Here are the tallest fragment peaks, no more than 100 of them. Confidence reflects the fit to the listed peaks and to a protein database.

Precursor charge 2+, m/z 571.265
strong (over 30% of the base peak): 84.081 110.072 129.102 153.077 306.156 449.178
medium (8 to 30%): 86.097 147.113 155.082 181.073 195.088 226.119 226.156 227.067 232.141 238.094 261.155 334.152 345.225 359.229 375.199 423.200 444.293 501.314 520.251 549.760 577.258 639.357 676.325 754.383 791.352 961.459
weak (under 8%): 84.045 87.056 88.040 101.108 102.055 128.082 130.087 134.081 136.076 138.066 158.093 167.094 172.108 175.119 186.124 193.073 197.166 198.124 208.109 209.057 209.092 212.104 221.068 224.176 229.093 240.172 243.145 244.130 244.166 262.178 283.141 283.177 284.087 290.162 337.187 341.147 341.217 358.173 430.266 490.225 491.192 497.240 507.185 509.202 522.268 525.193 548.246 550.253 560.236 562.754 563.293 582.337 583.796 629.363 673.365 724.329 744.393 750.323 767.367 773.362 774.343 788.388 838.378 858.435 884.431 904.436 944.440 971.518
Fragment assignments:
147.113,y1
261.155,y2
375.199,y3
490.225,y4
577.258,y5
676.325,y6
791.352,y7
904.436,y8
961.459,y9
181.073,b1
238.094,b2
283.141,b5^2
129.102,y1-H2O
130.087,y1-NH3
243.145,y2-H2O
244.130,y2-NH3
358.173,y3-NH3
560.236,y5-NH3
944.440,y9-NH3
153.077,a1
562.754,parent-NH3^2
84.081,K-NH3 immonium
86.097,L/I immonium
87.056,N immonium
88.040,D immonium
101.108,K immonium
110.072,H immonium
Sequence: [+43.0058]-HGIDVSDNNK [90%]
Modified residues: carbamylation on the N-terminus
Chemical formula: C45H72N16O19
Residues whose order the peaks leave open: none

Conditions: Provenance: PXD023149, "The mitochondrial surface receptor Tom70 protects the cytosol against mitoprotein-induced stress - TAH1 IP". Species of origin: Saccharomyces cerevisiae. Sample conditions: material: cell lysate; extract: GFP-Trap immunoprecipitate. Digested with trypsin. Spectra were acquired on Q Exactive HF. Note that fragments of known charge are reported as if singly charged.